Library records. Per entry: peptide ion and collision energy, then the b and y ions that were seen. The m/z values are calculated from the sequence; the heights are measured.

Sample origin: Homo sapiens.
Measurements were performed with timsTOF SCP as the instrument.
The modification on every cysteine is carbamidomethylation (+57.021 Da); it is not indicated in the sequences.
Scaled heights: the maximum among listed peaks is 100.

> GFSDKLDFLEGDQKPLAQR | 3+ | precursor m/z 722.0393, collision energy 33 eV
    {292.679, 18} y5^2+
    {303.178, 15} y2
    {356.727, 24} y6^2+
    {374.215, 25} y3
    {407.156, 12} b4
    {420.756, 19} y7^2+
    {478.270, 22} y8^2+
    {487.299, 18} y4
    {506.780, 39} y9^2+
    {512.261, 27} b9^2+
    {535.251, 20} b5
    {571.302, 39} y10^2+
    {576.782, 21} b10^2+
    {584.352, 100} y5
    {605.293, 24} b11^2+
    {627.844, 18} y11^2+
    {648.335, 20} b6
    {662.806, 16} b12^2+
    {701.378, 26} y12^2+
    {712.446, 22} y6
    {726.836, 3} b13^2+
    {758.891, 25} y13^2+
    {763.362, 19} b7
    {790.883, 20} b14^2+
    {815.433, 31} y14^2+
    {839.410, 10} b15^2+
    {840.505, 5} y7
    {879.481, 13} y15^2+
    {895.952, 14} b16^2+
    {910.430, 26} b8
    {931.470, 22} b17^2+
    {936.994, 15} y16^2+
    {955.532, 6} y8
    {980.510, 20} y17^2+
    {1012.553, 13} y9
    {1023.515, 22} b9
    {1141.596, 13} y10
    {1152.557, 10} b10
    {1324.606, 9} b12

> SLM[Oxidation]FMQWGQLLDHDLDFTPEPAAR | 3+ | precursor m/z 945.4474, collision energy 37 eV
    {201.123, 62} b2
    {320.674, 66} y6^2+
    {348.159, 50} b3
    {495.227, 45} b4
    {626.268, 37} b5
    {640.341, 29} y6
    {741.389, 37} y7
    {754.326, 35} b6
    {855.428, 50} y15^2+
    {888.457, 53} y8
    {916.429, 25} b15^2+
    {919.458, 69} y16^2+
    {940.406, 18} b7
    {947.968, 14} y17^2+
    {973.942, 100} b16^2+
    {1047.477, 59} b17^2+
    {1098.000, 65} b18^2+
    {1105.037, 40} y19^2+
    {1211.048, 53} b20^2+
    {1317.609, 43} y22^2+

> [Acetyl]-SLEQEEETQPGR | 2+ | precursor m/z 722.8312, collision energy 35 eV
    {243.134, 32} b2
    {329.193, 100} y3
    {372.177, 41} b3
    {457.252, 58} y4
    {500.235, 43} b4
    {558.299, 36} y5
    {629.278, 28} b5
    {687.342, 29} y6
    {758.320, 25} b6
    {816.385, 57} y7
    {887.363, 56} b7
    {945.427, 20} y8
    {988.411, 32} b8
    {1073.486, 21} y9

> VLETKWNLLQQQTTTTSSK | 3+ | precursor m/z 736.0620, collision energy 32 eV
    {342.202, 56} b3
    {422.225, 50} y4
    {427.217, 76} y8^2+
    {443.250, 55} b4
    {491.246, 79} y9^2+
    {492.779, 52} b8^2+
    {549.321, 72} b9^2+
    {555.275, 100} y10^2+
    {611.817, 69} y11^2+
    {613.351, 96} b10^2+
    {624.320, 55} y6
    {725.368, 31} y7
    {725.381, 34} y13^2+
    {853.426, 33} y8
    {871.467, 45} b7
    {932.992, 47} y16^2+
    {981.485, 24} y9
    {984.551, 18} b8
    {997.513, 53} y17^2+
    {1097.635, 6} b9
    {1109.543, 33} y10

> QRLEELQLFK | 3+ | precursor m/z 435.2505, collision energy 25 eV
    {294.181, 83} y2
    {527.294, 100} b4
    {535.324, 82} y4
    {656.336, 84} b5
    {777.451, 53} y6

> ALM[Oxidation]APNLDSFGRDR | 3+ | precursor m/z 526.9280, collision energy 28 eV
    {332.164, 26} b3
    {369.188, 66} y6^2+
    {403.201, 40} b4
    {426.702, 21} y7^2+
    {503.268, 47} y4
    {540.265, 40} y9^2+
    {588.791, 100} y10^2+
    {624.310, 34} y11^2+
    {697.828, 81} y12^2+
    {737.369, 38} y6
    {852.396, 32} y7